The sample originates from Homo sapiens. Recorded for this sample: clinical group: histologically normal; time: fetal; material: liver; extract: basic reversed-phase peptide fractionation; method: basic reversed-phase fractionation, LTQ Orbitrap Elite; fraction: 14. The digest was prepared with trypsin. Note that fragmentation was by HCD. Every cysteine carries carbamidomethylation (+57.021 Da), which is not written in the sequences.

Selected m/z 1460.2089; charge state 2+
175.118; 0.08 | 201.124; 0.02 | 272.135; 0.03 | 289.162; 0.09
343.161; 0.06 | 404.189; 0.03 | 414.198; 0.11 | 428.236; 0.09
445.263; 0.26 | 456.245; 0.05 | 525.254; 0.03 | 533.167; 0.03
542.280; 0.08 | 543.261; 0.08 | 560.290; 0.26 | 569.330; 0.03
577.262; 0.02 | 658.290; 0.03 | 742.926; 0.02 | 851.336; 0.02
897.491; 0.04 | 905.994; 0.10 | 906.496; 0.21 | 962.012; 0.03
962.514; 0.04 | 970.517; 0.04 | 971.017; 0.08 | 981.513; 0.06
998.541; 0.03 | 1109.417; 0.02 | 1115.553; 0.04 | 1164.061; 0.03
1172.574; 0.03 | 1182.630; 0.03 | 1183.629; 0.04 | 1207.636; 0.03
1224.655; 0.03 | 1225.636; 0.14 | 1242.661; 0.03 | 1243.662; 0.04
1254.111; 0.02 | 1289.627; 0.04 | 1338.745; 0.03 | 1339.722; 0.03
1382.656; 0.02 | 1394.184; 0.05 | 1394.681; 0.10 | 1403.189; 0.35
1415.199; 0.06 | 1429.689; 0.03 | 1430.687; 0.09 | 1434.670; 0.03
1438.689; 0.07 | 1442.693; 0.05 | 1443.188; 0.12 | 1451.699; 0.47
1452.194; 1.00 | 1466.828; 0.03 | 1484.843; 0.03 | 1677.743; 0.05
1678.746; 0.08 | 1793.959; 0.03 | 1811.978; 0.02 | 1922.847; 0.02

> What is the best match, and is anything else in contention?
1) DINAYNCEEPTEKLPFPIIDDRNR - 99%

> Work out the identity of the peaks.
{"1452.194": "precursor-NH3++ isotope", "1451.699": "precursor-NH3++", "445.263": "y3", "560.290": "y4", "1225.636": "y10-NH3", "414.198": "b4", "1394.681": "y23-NH3++ isotope", "905.994": "y15++", "428.236": "y3-NH3", "289.162": "y2", "971.017": "y16++ isotope", "175.118": "y1", "1678.746": "b14 isotope", "543.261": "y4-NH3", "542.280": "y4-H2O", "343.161": "b3", "981.513": "y8-NH3", "456.245": "internal PTEK", "1394.184": "y23-NH3++", "1677.743": "b14", "970.517": "y16++", "1243.662": "y10 isotope", "1793.959": "y15-NH3", "533.167": "internal NCEE", "658.290": "y5-NH3", "1242.661": "y10", "569.330": "internal PTEKL", "272.135": "y2-NH3", "1224.655": "y10-H2O", "998.541": "y8", "201.124": "a2", "577.262": "b5", "1109.417": "b9", "851.336": "b7"}

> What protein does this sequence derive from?
Peroxiredoxin-6 (PRDX6, P30041), residues 85 to 108.

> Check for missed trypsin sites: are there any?
No cut occurred after K13 and R22, so the count is 2.

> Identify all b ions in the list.
b3, b4, b5, b7, b9 and b14.

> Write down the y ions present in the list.
y1, y2, y3, y4, y8, y10, y15 and y16.